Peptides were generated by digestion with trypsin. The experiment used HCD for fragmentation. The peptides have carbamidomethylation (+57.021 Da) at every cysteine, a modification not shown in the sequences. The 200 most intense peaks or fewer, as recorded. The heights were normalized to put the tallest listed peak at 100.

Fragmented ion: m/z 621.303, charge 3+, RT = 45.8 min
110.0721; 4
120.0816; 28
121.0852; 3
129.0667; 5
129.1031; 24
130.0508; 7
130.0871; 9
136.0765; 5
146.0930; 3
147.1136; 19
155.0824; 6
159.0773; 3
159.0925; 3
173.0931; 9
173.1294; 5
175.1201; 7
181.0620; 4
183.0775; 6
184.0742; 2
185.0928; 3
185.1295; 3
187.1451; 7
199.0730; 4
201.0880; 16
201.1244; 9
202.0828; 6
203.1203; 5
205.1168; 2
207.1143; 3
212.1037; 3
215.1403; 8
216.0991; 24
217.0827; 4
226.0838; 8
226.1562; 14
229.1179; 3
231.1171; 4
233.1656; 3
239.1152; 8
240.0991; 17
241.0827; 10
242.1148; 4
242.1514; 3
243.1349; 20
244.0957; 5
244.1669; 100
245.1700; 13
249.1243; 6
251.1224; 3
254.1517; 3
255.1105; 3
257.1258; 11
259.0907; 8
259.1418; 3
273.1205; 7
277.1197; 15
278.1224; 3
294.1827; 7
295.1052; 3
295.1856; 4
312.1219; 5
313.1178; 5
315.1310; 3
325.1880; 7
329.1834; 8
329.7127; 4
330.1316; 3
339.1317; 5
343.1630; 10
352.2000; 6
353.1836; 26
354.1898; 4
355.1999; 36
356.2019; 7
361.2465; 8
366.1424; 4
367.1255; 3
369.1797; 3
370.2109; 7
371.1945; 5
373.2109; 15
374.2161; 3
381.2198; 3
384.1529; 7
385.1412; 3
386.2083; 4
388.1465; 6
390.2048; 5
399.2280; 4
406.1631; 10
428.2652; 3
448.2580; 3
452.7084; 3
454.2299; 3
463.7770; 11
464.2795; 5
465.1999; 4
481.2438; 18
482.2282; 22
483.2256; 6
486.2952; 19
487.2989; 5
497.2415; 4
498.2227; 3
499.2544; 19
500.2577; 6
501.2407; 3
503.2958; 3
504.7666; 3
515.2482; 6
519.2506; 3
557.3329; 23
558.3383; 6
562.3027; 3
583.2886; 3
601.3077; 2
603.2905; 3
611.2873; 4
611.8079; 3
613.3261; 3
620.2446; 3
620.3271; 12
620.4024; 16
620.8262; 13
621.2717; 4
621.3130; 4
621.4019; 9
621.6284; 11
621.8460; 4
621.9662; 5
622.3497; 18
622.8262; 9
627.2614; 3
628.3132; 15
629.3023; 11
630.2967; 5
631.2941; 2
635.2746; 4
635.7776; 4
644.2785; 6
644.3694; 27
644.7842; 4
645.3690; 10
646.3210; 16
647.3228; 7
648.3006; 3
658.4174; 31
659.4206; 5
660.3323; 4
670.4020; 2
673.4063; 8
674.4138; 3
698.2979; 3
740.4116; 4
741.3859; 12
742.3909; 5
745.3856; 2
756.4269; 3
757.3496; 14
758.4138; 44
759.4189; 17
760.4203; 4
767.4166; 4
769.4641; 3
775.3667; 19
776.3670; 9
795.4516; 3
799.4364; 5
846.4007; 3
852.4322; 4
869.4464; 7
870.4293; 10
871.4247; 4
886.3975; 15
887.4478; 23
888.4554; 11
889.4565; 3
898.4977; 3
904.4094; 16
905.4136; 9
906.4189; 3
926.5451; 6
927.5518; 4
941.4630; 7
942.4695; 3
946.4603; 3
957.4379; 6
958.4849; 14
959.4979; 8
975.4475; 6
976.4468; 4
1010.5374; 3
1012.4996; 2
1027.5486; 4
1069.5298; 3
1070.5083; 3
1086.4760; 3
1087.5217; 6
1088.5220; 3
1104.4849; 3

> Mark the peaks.
147.1136 (y1 +K), 244.1669 (y2 +P), 373.2109 (y3 +E), 486.2952 (y4 +L), 557.3329 (y5 +A), 644.3694 (y6 +S), 758.4138 (y7 +N), 887.4478 (y8 +E), 958.4849 (y9 +A), 257.1258 (b2 +QQ), 370.2109 (b3 +L), 499.2544 (b4 +E), 646.3210 (b5 +F), 775.3667 (b6 +E), 904.4094 (b7 +E), 975.4475 (b8 +A), 1104.4849 (b9 +E), 129.1031 (y1-H2O), 130.0871 (y1-NH3), 226.1562 (y2-H2O), 355.1999 (y3-H2O), 741.3859 (y7-NH3), 371.1945 (y7-NH3++), 869.4464 (y8-H2O), 870.4293 (y8-NH3), 941.4630 (y9-NH3), 1069.5298 (y10-H2O), 1070.5083 (y10-NH3), 239.1152 (b2-H2O), 240.0991 (b2-NH3), 352.2000 (b3-H2O), 353.1836 (b3-NH3), 481.2438 (b4-H2O), 482.2282 (b4-NH3), 628.3132 (b5-H2O), 629.3023 (b5-NH3), 757.3496 (b6-H2O), 886.3975 (b7-H2O), 957.4379 (b8-H2O), 1086.4760 (b9-H2O), 159.0773 (internal-SA), 173.0931 (internal-EA-CO), 183.0775 (internal-EA-H2O), 184.0742 (internal-NS-H2O), 185.1295 (internal-AL), 201.0880 (internal-EA), 202.0828 (internal-NS), 215.1403 (internal-LE-CO), 216.0991 (internal-EN-CO), 226.0838 (internal-EN-H2O), 242.1514 (internal-QL), 243.1349 (internal-LE), 244.0957 (internal-EN), 249.1243 (internal-EF-CO), 255.1105 (internal-NSA-H2O), 273.1205 (internal-NSA), 277.1197 (internal-EF), 312.1219 (internal-EEA-H2O), 315.1310 (internal-AEN), 330.1316 (internal-EEA), 386.2083 (internal-NSAL), 390.2048 (internal-LEF), 406.1631 (internal-EFE), 519.2506 (internal-LEFE), 120.0816 (imm(F)), 121.0852 (imm(F) isotope), 245.1700 (y2 isotope), 278.1224 (internal-EF isotope), 354.1898 (b3-NH3 isotope), 356.2019 (y3-H2O isotope), 374.2161 (y3 isotope), 487.2989 (y4 isotope), 500.2577 (b4 isotope), 558.3383 (y5 isotope), 645.3690 (y6 isotope), 647.3228 (b5 isotope), 742.3909 (y7-NH3 isotope), 759.4189 (y7 isotope), 760.4203 (y7 2nd isotope), 776.3670 (b6 isotope), 888.4554 (y8 isotope), 889.4565 (y8 2nd isotope), 905.4136 (b7 isotope), 906.4189 (b7 2nd isotope), 942.4695 (y9-NH3 isotope), 976.4468 (b8 isotope)

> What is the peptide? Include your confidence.
QQLEFEEAENSALEPK, very high

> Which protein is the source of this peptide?
Disintegrin and metalloproteinase domain-containing protein 21 (ADAM21, Q9UKJ8), residues 183 to 198.

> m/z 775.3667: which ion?
What appears at m/z 775.3667 is b6, namely the first 6 residues (QQLEFE), charge 1+.

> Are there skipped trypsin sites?
No site was missed.

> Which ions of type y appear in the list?
y1, y2, y3, y4, y5, y6, y7, y8 and y9.